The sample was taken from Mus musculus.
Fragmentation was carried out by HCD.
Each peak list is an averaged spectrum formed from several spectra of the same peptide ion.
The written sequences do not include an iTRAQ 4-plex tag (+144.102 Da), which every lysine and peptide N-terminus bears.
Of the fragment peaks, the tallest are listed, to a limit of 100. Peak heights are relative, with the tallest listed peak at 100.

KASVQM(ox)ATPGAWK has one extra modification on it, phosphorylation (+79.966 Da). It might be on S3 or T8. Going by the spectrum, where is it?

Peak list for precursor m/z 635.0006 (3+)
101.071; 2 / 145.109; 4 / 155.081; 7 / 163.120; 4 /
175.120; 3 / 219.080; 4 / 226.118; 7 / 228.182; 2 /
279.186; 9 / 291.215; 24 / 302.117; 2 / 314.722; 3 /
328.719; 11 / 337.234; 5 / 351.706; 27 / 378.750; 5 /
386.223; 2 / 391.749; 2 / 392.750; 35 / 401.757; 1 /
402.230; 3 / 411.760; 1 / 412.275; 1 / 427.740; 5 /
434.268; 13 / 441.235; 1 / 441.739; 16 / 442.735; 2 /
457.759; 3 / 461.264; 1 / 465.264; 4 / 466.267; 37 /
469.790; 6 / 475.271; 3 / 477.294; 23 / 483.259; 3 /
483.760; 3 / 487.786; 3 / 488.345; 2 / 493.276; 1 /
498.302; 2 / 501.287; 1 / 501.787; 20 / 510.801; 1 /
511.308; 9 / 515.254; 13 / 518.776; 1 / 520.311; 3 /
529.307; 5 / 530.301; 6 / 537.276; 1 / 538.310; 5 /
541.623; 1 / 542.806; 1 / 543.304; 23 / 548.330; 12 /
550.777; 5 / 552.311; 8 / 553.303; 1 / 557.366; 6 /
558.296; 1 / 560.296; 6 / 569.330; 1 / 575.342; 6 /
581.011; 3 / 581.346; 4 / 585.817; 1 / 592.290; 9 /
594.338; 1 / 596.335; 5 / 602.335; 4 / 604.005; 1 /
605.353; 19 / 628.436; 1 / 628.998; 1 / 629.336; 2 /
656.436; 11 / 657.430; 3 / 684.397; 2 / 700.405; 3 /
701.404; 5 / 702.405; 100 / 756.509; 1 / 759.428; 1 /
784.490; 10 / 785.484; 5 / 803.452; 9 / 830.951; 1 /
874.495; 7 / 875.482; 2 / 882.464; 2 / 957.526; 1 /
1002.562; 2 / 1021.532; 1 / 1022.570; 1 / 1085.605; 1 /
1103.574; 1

The site that agrees with b5(2+) at 441.739, b6(2+) at 515.254 and y6 at 803.452 is S3 and not T8. Site = S3; peptide = KAS(ph)VQM(ox)ATPGAWK.

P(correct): 99%
Marked peaks: 702.41 y5 | 466.27 b6-H3PO4(2+) | 392.75 b5-H3PO4(2+) | 351.71 y5(2+) | 291.22 y1 | 477.29 y2 | 501.79 b7-H3PO4(2+) | 605.35 y4 | 441.74 b5(2+) | 515.25 b6(2+) | 548.33 y3 | 656.44 b4-H3PO4 | 328.72 b4-H3PO4(2+) | 784.49 b5-H3PO4 | 592.29 b8-H2O(2+) | 279.19 b3-H3PO4(2+) | 803.45 y6 | 552.31 b8-H3PO4(2+) | 874.50 y7 | 226.12 internal PGA | 155.08 internal PG | 557.37 b3-H3PO4 | 550.78 b7(2+) | 785.48 b5-H3PO4 iso1 | 219.08 internal M(ox)A | 145.11 tag ion | 602.34 precursor-H3PO4(3+) | 657.43 b4-H3PO4 iso1 | 402.23 y6(2+) | 882.46 b5 | 488.35 b2 | 1002.56 b7-H3PO4 | 101.07 imm Q | 629.34 precursor-H2O(3+) iso1 | 1021.53 y8 | 957.53 y8-CH4SO | 629.00 precursor-H2O(3+)